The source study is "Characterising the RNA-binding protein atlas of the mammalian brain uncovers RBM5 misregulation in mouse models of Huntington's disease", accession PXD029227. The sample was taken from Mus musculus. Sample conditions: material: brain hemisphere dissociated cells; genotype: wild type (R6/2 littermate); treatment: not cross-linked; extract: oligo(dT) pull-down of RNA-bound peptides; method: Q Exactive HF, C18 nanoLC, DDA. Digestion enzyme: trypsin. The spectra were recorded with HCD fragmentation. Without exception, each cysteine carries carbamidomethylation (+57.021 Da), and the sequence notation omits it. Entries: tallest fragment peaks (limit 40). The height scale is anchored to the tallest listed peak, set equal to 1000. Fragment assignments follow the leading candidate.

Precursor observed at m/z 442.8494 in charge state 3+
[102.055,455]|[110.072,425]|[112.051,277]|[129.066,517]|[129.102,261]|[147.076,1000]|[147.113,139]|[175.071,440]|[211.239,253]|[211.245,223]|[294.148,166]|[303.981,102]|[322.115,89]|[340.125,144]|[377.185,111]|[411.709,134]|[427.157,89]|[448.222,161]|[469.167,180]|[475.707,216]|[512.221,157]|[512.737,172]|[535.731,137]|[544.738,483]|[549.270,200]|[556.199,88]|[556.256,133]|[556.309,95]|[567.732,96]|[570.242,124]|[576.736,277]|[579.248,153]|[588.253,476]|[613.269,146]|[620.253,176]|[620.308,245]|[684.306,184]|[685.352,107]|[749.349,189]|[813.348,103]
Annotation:
- imm(E), 102.055
- imm(H), 110.072
- y1-H2O, 129.102
- a2, 147.076
- y1, 147.113
- b2, 175.071
- y2, 294.148
- int. SDH-H2O, 322.115
- int. SDH, 340.125
- y3-CH4SO, 377.185
- int. SSDH, 427.157
- y4-CH4SO, 448.222
- int. SDHE, 469.167
- y8 2+, 475.707
- y4, 512.221
- y10-CH4SO 2+, 544.738
- y5-CH4SO, 549.270
- y10-H2O 2+, 567.732
- y10 2+, 576.736
- y11-CH4SO 2+, 588.253
- y5, 613.269
- y11 2+, 620.253
- y6-CH4SO, 620.308
- y6, 684.306
- y7-CH4SO, 749.349
- y7, 813.348
ID: SSSDHEATAM[Oxidation]M[Oxidation]K
Posterior probability: 0.99
Modified residues: oxidation on M10 and oxidation on M11
Theoretical neutral mass: 1325.5228 Da
Error: +2.7 ppm
Bond coverage: 9 of 11
Source protein: Outer mitochondrial transmembrane helix translocase (Atad1, Q9D5T0)
Location: 202-213
Taxon: Mus musculus
Neutral mass: 1325.526 Da